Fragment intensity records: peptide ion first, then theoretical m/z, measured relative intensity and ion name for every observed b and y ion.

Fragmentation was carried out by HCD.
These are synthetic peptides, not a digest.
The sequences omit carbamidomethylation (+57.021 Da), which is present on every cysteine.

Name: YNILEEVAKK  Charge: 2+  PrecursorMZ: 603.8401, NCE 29
147.113 22 y1
275.208 7 y2
278.114 100 b2
346.245 7 y3
391.198 27 b3
445.313 6 y4
465.287 9 y8^2
504.282 7 b4
522.308 11 y9^2
574.356 14 y5
703.398 44 y6
816.483 91 y7
929.567 59 y8
1043.609 16 y9

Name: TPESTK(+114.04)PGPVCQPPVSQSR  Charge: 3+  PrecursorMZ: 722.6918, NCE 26
199.108 5 b2
262.151 1 y2
328.150 6 b3
337.185 3 y6^2
385.711 50 y7^2
415.182 3 b4
449.741 1 y8^2
456.725 1 b8^2
477.242 6 y4
505.251 2 b9^2
516.230 3 b5
529.756 7 y9^2
554.785 14 b10^2
576.310 1 y5
627.817 4 y11^2
634.801 10 b11^2
656.327 1 y12^2
673.363 24 y6
698.830 30 b12^2
704.854 39 y13^2
747.356 4 b13^2
758.368 16 b6
770.416 100 y7
825.923 5 y14^2
855.421 2 b7
876.446 1 y15^2
898.474 14 y8
912.442 4 b8
919.963 4 y16^2
984.484 5 y17^2
1058.505 15 y9
1108.563 8 b10
1254.626 1 y11
1268.594 3 b11
1396.653 10 b12
1408.700 2 y13

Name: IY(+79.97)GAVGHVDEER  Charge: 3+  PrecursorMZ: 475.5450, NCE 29
175.119 16 y1
304.162 30 y2
357.121 24 b2
389.668 43 b7^2
392.683 31 y6^2
414.142 11 b3
421.194 33 y7^2
433.204 26 y3
439.202 4 b8^2
470.728 24 y8^2
485.180 12 b4
496.716 7 b9^2
506.246 11 y9^2
534.757 72 y10^2
548.231 73 y4
561.237 3 b10^2
584.248 2 b5
625.758 1 b11^2
641.269 20 b6
647.299 85 y5
656.272 100 y11^2
778.328 7 b7
784.358 18 y6
841.380 52 y7
940.448 7 y8

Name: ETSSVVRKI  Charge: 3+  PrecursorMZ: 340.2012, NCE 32
132.102 4 y1
258.187 5 y4^2
260.197 7 y2
307.721 18 y5^2
351.237 22 y6^2
394.753 18 y7^2
416.298 22 y3
445.277 1 y8^2
515.366 100 y4
614.435 48 y5
701.467 31 y6
788.499 5 y7

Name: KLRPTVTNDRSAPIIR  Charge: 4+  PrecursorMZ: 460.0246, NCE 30
175.119 8 y1
249.674 4 y4^2
288.203 2 y2
406.759 8 y7^2
498.340 6 y4
521.294 8 y9^2
532.637 12 y14^3
570.332 100 y15^3
571.817 25 y10^2
621.352 4 y11^2
670.376 2 b12^2
720.402 4 y13^2

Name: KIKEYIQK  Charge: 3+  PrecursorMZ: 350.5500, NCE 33
147.113 87 y1
242.186 44 b2
275.171 100 y2
388.255 62 y3
404.732 44 y6^2
461.274 25 y7^2
551.319 50 y4
680.361 75 y5
808.456 56 y6

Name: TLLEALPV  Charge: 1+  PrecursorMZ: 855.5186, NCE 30
215.139 100 y2
328.223 37 y3
399.260 23 y4
457.266 21 b4
528.303 85 y5
641.387 20 y6

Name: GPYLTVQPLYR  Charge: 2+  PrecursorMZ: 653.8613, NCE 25
155.081 19 b2
175.119 3 y1
318.145 44 b3
338.182 3 y2
431.229 17 b4
495.293 2 y8^2
532.277 14 b5
548.319 47 y4
576.824 3 y9^2
625.351 5 y10^2
631.345 9 b6
676.378 46 y5
759.404 9 b7
775.446 46 y6
876.494 100 y7
969.540 2 b9
989.578 38 y8
1132.604 2 b10
1152.641 18 y9

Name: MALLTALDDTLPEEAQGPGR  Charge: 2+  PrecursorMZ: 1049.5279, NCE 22
175.119 1 y1
203.085 2 b2
316.169 12 b3
329.193 6 y3
386.215 15 y4
429.253 6 b4
514.273 7 y5
530.301 6 b5
585.310 8 y6
601.338 15 b6
714.422 9 b7
829.449 6 b8
835.405 2 y16^2
843.396 2 y8
891.947 3 y17^2
940.448 100 y9
944.476 5 b9
948.489 2 y18^2
1045.523 13 b10
1053.532 15 y10
1154.580 8 y11
1158.608 10 b11
1269.607 10 y12
1384.634 23 y13
1497.718 15 y14
1568.755 10 y15
1669.803 9 y16
1712.841 2 b16

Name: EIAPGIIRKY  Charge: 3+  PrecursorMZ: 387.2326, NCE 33
182.081 5 y1
243.134 2 b2
290.184 1 y4^2
310.176 4 y2
346.726 3 y5^2
375.237 14 y6^2
423.763 100 y7^2
459.282 10 y8^2
466.277 8 y3
579.361 38 y4
692.445 17 y5
749.467 96 y6
846.520 7 y7

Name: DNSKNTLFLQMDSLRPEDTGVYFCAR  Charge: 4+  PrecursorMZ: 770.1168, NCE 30
175.119 10 y1
230.077 6 b2
358.663 7 y5^2
387.193 3 b7^2
406.187 15 y3
460.727 7 b8^2
517.269 3 b9^2
553.255 33 y4
581.299 2 b10^2
660.295 16 b6
716.318 47 y5
735.843 8 y12^2
773.379 32 b7
792.385 9 y13^2
815.387 6 y6
835.901 34 y14^2
872.408 8 y7
882.441 3 b15^2
893.415 100 y15^2
920.447 38 b8
958.935 85 y16^2
973.456 19 y8
1022.964 48 y17^2
1033.531 13 b9
1079.506 13 y18^2
1132.037 10 b20^2
1153.041 10 y19^2
1161.590 2 b10
1181.571 6 b21^2
1314.578 8 y11

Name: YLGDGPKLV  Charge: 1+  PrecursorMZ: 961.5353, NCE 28
334.176 4 b3
359.265 5 y3
456.318 25 y4
513.340 82 y5
603.277 5 b6
628.366 13 y6
685.388 50 y7
731.372 39 b7
798.472 13 y8
844.456 100 b8

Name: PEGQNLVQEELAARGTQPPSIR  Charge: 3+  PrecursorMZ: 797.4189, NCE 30
175.119 11 y1
227.103 32 b2
284.124 10 b3
412.183 16 b4
506.288 3 y9^2
526.226 6 b5
541.807 3 y10^2
569.341 10 y5
577.325 6 y11^2
633.867 13 y12^2
639.310 11 b6
697.399 3 y6
698.389 16 y13^2
738.378 5 b7
762.910 19 y14^2
768.394 3 b14^2
826.939 74 y15^2
855.468 6 y8
876.474 95 y16^2
933.016 40 y17^2
990.037 56 y18^2
1054.066 11 y19^2
1082.577 100 y20^2
1147.098 39 y21^2